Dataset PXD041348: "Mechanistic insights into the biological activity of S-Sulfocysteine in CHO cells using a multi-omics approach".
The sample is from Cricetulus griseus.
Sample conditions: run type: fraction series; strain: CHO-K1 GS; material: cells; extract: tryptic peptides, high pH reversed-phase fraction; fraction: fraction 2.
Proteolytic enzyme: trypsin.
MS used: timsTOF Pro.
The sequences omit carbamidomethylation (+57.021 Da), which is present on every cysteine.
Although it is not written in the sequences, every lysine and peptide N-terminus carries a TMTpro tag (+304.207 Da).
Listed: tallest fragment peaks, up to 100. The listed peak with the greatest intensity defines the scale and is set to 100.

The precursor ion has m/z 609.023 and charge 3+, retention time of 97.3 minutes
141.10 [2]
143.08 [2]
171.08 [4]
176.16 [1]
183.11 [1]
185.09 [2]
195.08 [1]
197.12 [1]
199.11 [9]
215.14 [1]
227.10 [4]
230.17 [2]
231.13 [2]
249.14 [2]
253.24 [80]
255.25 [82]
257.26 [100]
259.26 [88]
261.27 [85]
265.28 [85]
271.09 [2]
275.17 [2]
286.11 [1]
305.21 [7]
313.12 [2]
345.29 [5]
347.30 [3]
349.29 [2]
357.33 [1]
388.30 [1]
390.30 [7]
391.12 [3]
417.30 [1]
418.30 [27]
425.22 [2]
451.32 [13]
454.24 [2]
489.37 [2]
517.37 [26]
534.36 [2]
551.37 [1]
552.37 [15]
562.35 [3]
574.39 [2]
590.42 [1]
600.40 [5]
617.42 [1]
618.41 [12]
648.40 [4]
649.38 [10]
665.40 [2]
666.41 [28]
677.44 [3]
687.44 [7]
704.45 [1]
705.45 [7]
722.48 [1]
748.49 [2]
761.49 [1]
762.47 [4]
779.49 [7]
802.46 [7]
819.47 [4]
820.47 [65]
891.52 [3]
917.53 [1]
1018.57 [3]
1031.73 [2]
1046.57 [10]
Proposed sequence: LVTSDPEINTK
Assignment confidence: secure
Explained intensity: 31%
Cleavages seen: 10 of 10
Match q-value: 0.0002
Neutral mass: 1824.047 Da
Stretches of unproven order: none
Assignments:
tag ion	305.21
a1	390.30
b1	418.30
y1	451.32
a2	489.37
b2	517.37
y2-18	534.36
y2	552.37
a3	590.42
b3-18	600.40
b3	618.41
y3-18	648.40
y3-17	649.38
y3	666.41
b4-18	687.44
b4	705.45
y4-18	761.49
y4-17	762.47
y4	779.49
b5-18	802.46
b5	820.47
y5-17	891.52
b6	917.53
a7	1018.57
b7	1046.57